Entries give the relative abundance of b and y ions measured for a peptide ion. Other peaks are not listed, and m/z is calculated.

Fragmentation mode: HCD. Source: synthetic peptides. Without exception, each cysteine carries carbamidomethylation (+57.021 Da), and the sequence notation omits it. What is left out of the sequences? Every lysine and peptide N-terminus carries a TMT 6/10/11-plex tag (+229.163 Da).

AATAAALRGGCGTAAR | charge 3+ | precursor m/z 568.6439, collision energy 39
175.119 100 y1
246.156 6 y2
301.207 22 b1
317.193 7 y3
318.150 2 y6++
372.244 14 b2
418.241 3 y4
453.222 5 y9++
473.292 16 b3
475.262 15 y5
478.298 27 b8++
506.809 3 b9++
509.764 4 y10++
535.319 5 b10++
544.329 42 b4
545.283 4 y11++
580.801 5 y12++
615.366 51 b5
635.293 6 y6
643.845 14 b12++
666.844 10 y14++
686.403 43 b6
692.314 9 y7
694.369 36 b13++
702.362 21 y15++
729.888 41 b14++
749.336 48 y8
765.406 28 b15++
799.488 7 b7

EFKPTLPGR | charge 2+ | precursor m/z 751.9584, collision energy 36
175.119 71 y1
232.140 5 y2
329.193 82 y3
359.213 58 b1
442.277 14 y4
480.800 7 b4++
499.321 10 y7++
506.281 18 b2
531.323 44 b5++
572.856 72 y8++
587.865 94 b6++
636.392 6 b7++
640.378 100 y6
664.903 22 b8++
863.539 83 b3
997.636 14 y7
1061.640 26 b5
1144.704 53 y8
1174.724 53 b6

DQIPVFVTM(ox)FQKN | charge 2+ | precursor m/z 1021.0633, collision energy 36
345.197 30 b1
473.256 100 b2
490.319 11 y2
586.340 72 b3
618.377 7 y3
683.393 5 b4
765.446 7 y4
782.461 10 b5
912.481 1 y5
929.529 8 b6
1013.529 3 y6
1028.598 5 b7
1129.646 2 b8
1455.787 2 y10

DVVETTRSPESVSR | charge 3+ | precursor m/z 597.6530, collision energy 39
175.119 73 y1
262.151 10 y2
337.677 20 y6++
345.197 39 b1
361.219 5 y3
381.193 5 y7++
444.266 42 b2
448.251 43 y4
459.244 5 y8++
509.767 8 y9++
515.790 46 b7++
543.334 49 b3
559.306 21 b8++
560.291 69 y10++
577.294 17 y5
624.813 6 y11++
672.377 100 b4
674.347 81 y6
715.870 61 b11++
723.881 51 y13++
761.379 54 y7
765.404 23 b12++
773.424 17 b5
808.920 31 b13++
874.472 5 b6

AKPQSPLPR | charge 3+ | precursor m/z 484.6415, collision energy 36
175.119 35 y1
272.172 16 y2
301.207 18 b1
329.736 56 b2++
378.263 3 b3++
385.256 2 y3
397.730 4 y7++
442.292 35 b4++
482.309 23 y4
485.808 100 b5++
534.334 12 b6++
569.341 17 y5
576.359 28 y8++
590.876 78 b7++
658.465 7 b2
697.399 7 y6
794.452 70 y7
883.577 1 b4
970.609 3 b5

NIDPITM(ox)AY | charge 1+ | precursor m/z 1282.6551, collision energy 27
344.213 6 b1
457.297 11 b2
501.201 2 y4
572.324 100 b3
669.377 3 b4
711.338 12 y6
782.461 31 b5
883.509 13 b6
1030.544 12 b7
1101.581 19 b8

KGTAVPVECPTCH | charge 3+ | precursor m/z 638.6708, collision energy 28
156.077 72 y1
294.218 2 b1++
316.107 33 y2
373.252 7 b3++
408.771 27 b4++
417.155 4 y3
458.305 100 b5++
500.205 15 y8++
506.831 6 b6++
514.208 29 y4
556.366 28 b7++
620.887 73 b8++
674.238 13 y5
700.902 84 b9++
749.429 2 b10++
799.952 36 b11++
803.281 6 y6
816.534 8 b4
879.968 33 b12++
902.349 3 y7
915.603 27 b5
999.402 31 y8
1098.471 3 y9
1111.724 4 b7
1240.767 5 b8
1400.797 3 b9

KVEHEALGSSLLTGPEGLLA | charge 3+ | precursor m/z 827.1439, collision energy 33
203.139 18 y2
476.803 6 b4++
541.324 13 b5++
576.843 20 b6++
587.428 5 b1
599.340 7 y6
633.385 28 b7++
661.895 19 b8++
705.411 23 b9++
748.927 54 b10++
805.469 100 b11++
862.011 96 b12++
912.535 43 b13++
941.046 39 b14++
1054.094 5 b16++
1082.604 18 b17++
1139.146 4 b18++